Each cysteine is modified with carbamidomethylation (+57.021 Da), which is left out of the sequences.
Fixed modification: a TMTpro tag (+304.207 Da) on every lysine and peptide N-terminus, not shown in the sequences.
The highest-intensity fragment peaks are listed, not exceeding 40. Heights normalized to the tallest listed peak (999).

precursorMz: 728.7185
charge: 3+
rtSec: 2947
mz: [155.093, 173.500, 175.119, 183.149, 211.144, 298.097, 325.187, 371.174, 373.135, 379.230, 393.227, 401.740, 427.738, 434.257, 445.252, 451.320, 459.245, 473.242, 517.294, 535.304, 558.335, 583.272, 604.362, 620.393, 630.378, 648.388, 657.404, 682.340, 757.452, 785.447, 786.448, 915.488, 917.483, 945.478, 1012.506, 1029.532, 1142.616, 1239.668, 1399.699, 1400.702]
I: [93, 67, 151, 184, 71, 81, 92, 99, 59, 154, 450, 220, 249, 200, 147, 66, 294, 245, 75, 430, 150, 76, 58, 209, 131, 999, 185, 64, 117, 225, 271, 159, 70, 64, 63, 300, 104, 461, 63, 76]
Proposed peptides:
#1 ETLHCPLNEEVIAQAR - 99%
Formula: C87[13C]7H155N25[15N]2O30S | Calculated mass: 2183.1329 Da | Explained intensity: 83% | Residues whose order the peaks leave open: A13-A15
What each peak is: {"175.119": "y1", "445.252": "y4", "558.335": "y5", "657.404": "y6", "786.448": "y7", "915.488": "y8", "1029.532": "y9", "1142.616": "y10", "1239.668": "y11", "1399.699": "y12", "434.257": "b1", "535.304": "b2", "648.388": "b3", "785.447": "b4", "393.227": "b4++", "945.478": "b5", "473.242": "b5++", "1012.506": "y9-NH3", "517.294": "b2-H2O", "630.378": "b3-H2O", "620.393": "a3", "757.452": "a4", "917.483": "a5", "183.149": "int(PL-CO)", "211.144": "int(PL)", "298.097": "int(HC)", "325.187": "int(PLN)", "371.174": "int(CPL)", "373.135": "int(NEE)", "583.272": "int(PLNEE)", "682.340": "int(PLNEEV)", "1400.702": "y12 isotope"}

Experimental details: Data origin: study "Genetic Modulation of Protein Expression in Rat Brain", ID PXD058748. Organism: Rattus norvegicus. Conditions of this sample: material: whole brain. Digestion: trypsin. Note that the data were acquired on Orbitrap Fusion with HCD fragmentation.